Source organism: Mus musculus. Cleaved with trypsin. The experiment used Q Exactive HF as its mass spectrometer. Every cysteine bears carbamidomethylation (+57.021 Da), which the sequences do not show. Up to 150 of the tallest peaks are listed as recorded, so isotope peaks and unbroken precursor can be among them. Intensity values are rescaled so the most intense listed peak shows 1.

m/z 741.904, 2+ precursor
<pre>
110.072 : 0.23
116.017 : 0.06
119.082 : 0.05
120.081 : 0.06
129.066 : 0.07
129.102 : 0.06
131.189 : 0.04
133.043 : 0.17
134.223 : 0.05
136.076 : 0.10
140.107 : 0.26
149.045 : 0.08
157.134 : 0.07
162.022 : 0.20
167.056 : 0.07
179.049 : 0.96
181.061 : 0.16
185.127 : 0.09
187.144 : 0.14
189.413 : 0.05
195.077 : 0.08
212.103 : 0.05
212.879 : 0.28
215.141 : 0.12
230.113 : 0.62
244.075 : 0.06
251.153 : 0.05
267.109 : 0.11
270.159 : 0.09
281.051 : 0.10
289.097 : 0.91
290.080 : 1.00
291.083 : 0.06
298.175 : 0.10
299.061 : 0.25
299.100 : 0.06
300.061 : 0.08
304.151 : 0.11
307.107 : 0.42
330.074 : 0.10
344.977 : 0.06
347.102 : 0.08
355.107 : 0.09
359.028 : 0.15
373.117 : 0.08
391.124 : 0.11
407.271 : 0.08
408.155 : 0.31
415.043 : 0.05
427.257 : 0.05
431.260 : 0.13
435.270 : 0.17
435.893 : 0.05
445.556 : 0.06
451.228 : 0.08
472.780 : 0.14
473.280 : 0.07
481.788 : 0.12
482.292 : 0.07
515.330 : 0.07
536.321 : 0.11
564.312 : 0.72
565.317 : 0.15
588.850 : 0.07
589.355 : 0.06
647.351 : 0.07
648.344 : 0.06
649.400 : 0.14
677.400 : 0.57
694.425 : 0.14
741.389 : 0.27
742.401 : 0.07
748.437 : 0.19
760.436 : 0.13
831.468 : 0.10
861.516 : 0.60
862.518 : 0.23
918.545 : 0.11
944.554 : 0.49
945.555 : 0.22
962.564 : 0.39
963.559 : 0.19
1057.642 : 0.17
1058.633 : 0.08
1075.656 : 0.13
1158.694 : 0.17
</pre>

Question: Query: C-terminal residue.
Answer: C, cysteine.

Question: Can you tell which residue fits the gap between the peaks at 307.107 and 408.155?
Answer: A residue mass of 101.048, that of threonine (T), matches the observed gap of 101.048.

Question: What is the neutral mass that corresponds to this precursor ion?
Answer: 1481.793 Da, which is the difference m/z − 1.00728 multiplied by 2.

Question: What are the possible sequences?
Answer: LALHELK[Propionyl]TLTQC
Estimated probability: 0.90

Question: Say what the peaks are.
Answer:
ion	m/z
y1	179.049
y2	307.107
y3	408.155
b2	185.127
b4	435.270
b5	564.312
b6	677.400
b7	861.516
b7^2	431.260
b8	962.564
b8^2	481.788
b9	1075.656
b10^2	588.850
y2-H2O	289.097
y2-NH3	290.080
y3-NH3	391.124
b8-H2O	944.554
b8-H2O^2	472.780
b9-H2O	1057.642
b10-H2O	1158.694
a2	157.134
a5	536.321
a6	649.400
internal TL-CO	187.144
internal TQ-H2O	212.103
internal TL	215.141
internal TQ	230.113
internal HE	267.109
internal ELK[Propionyl]	427.257
internal ALHE	451.228
imm. H	110.072
imm. C(cam)	133.043
y2-NH3+i	291.083
b8-H2O^2+i	473.280
b8^2+i	482.292
b5+i	565.317
b10^2+i	589.355
b7+i	862.518
b8-H2O+i	945.555
b8+i	963.559

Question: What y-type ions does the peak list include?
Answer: y1, y2 and y3.

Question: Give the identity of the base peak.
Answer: That peak, m/z 290.080, is y2-NH3: the last 2 residues (QC), charge 1+ after loss of ammonia.